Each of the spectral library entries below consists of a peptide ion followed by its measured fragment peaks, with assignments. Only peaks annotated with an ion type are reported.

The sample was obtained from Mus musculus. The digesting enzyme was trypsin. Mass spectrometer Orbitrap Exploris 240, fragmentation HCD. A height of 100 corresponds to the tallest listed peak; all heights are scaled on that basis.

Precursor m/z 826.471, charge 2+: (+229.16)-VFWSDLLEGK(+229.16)
120.081 4 immonium F
159.092 4 immonium W
230.170 100 cleaved tag
301.243 38 a1
306.160 2 int(FW-CO)
316.150 2 int(SDL)
329.238 55 b1
334.155 4 int(FW)
376.275 12 y1
389.146 3 int(WSD)
433.297 42 y2
448.312 8 a2
476.306 41 b2
536.213 3 int(FWSD)
544.329 4 y3-H2O
562.339 27 y3
634.391 11 a3
662.386 12 b3
675.423 17 y4
721.424 3 a4
749.416 9 b4
788.507 29 y5
817.472 4 p-H2O^2
846.433 2 b5-H2O
864.445 43 b5
903.534 11 y6
949.533 3 a6
972.558 2 y7-H2O
977.529 17 b6
990.566 24 y7
1062.622 2 a7
1090.612 12 b7
1158.635 1 y8-H2O
1176.646 15 y8
1191.660 1 a8
1219.655 10 b8
1276.673 2 b9
1277.684 2 b9+i
1305.709 2 y9-H2O
1323.714 20 y9
1324.717 21 y9+i
P(correct): 0.90

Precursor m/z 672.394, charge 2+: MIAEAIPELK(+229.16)
157.133 3 int(IA-CO)
185.128 5 int(IA)
199.108 3 int(PE-CO)
201.087 13 int(AE)
217.137 24 a2
227.102 4 int(PE)
230.170 24 cleaved tag
245.132 12 b2
272.124 24 int(AEA)
314.171 5 int(IAE)
316.169 10 b3
340.186 3 int(IPE)
376.275 25 y1
385.208 8 int(IAEA)
417.215 2 a4
427.201 2 b4-H2O
445.211 7 b4
488.253 4 a5
489.359 31 y2
516.248 6 b5
618.402 7 y3
697.444 2 y4-H2O
715.455 100 y4
828.539 6 y5
899.577 3 y6
P(correct): 0.99

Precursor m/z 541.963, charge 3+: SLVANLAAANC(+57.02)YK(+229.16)
115.087 5 int(AA-CO)
133.043 18 immonium C(cam)
136.076 23 immonium Y
143.081 7 int(AA)
143.118 3 int(VA-CO)
171.113 4 int(VA)
173.128 90 a2
185.128 4 int(LA)
186.087 21 int(AN)
200.139 5 int(NL-CO)
201.123 41 b2
228.134 9 int(NL)
230.170 24 cleaved tag
257.125 3 int(AAN)
275.081 3 int(NC(+57.02))
282.181 4 b3-H2O
285.156 13 int(VAN)
299.171 18 int(ANL)
300.192 10 b3
350.188 4 y3^2
353.219 4 b4-H2O
370.208 6 int(ANLA)
371.229 5 b4
376.275 100 y1
398.240 5 int(LVAN)
485.271 4 b5
539.339 65 y2
581.330 3 b6-NH3
598.356 10 b6
699.368 26 y3
796.385 8 y4-NH3
813.411 12 y4
867.421 9 y5-NH3
884.449 13 y5
938.460 7 y6-NH3
955.487 10 y6
1009.498 3 y7-NH3
1026.525 5 y7
P(correct): 0.99